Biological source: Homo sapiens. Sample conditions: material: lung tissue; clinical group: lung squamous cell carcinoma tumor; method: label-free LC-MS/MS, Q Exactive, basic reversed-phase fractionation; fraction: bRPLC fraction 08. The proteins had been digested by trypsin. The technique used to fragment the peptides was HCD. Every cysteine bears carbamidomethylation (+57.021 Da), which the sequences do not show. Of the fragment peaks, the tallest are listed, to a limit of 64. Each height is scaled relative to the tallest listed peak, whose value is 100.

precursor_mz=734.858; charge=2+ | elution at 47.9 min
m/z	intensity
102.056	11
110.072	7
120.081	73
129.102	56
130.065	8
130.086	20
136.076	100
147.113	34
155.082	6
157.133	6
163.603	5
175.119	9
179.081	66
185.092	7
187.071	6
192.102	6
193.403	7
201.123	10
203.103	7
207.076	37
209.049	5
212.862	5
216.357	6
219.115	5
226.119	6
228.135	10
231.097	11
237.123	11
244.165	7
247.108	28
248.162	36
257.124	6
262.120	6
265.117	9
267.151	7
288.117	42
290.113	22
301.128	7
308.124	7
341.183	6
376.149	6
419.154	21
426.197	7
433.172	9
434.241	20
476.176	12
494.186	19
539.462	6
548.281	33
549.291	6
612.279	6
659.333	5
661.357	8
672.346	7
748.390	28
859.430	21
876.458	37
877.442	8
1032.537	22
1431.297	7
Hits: {"[+43.0058]-YTEGVQSLNWTK": "secure"}
Mods: carbamylation on the N-terminus; Chemical formula: C65H97N17O22; Monoisotopic mass: 1467.6994 Da; Explained intensity: 70%; From protein: FACT complex subunit SPT16 (SUPT16H, Q9Y5B9); Protein's organism: Homo sapiens; Order not shown by the fragments: none
Identified fragments:
102.056: imm E
129.102: y1-H2O+
130.086: y1-NH3+
136.076: imm Y
147.113: y1+
179.081: a1+
187.071: int EG
201.123: int SL
203.103: int TE-CO
207.076: b1+
228.135: int VQ
231.097: int TE
248.162: y2+
288.117: int TEG
290.113: b2-H2O+
301.128: int NW
308.124: b2+
419.154: b3-H2O+
434.241: y3+
476.176: b4-H2O+
494.186: b4+
548.281: y4+
661.357: y5+
748.390: y6+
859.430: y7-NH3+
876.458: y7+
1032.537: y9+